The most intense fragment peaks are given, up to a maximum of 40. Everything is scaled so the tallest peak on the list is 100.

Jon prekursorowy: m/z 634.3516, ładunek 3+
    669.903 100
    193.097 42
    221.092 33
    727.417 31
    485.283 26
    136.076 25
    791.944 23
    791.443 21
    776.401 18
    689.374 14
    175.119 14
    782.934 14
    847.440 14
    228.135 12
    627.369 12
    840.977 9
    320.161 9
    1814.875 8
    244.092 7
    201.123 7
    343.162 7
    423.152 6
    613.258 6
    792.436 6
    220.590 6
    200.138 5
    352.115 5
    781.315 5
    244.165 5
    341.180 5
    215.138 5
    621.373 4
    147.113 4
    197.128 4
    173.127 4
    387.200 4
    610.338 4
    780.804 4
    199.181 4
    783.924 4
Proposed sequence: GYVQDPFAALLVPGAARR
Conf.: 0.90
PTMs: none
Formula: C87H137N25O23
Monoisotopic mass: 1900.0319 Da
Precursor error: +0.6 ppm
Share of listed intensity explained: 71%
Backbone bonds with an ion: 7 of 17
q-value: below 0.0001
Precursor neutral mass: 1900.033 Da
Identified fragments:
y13^2: 669.903
a2: 193.097
b2: 221.092
y14^2: 727.417
imm Y: 136.076
y15^2+i: 791.944
y15^2: 791.443
y1: 175.119
y15-NH3^2: 782.934
int(VQ): 228.135
y6: 627.369
y16^2: 840.977
b3: 320.161
int(QD): 244.092
int(VQD): 343.162
int(VQ-CO): 200.138
y12^2: 621.373
int(VP): 197.128
int(PFAA): 387.200
y6-NH3: 610.338

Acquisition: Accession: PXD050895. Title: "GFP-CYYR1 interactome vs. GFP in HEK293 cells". The sample was sourced from Homo sapiens. Sample conditions: strain: HEK293; material: cell lysate; extract: GFP-Trap affinity pull-down. The enzyme used for digestion was trypsin. Instrument used: Q Exactive HF-X. Fragmentation used: HCD.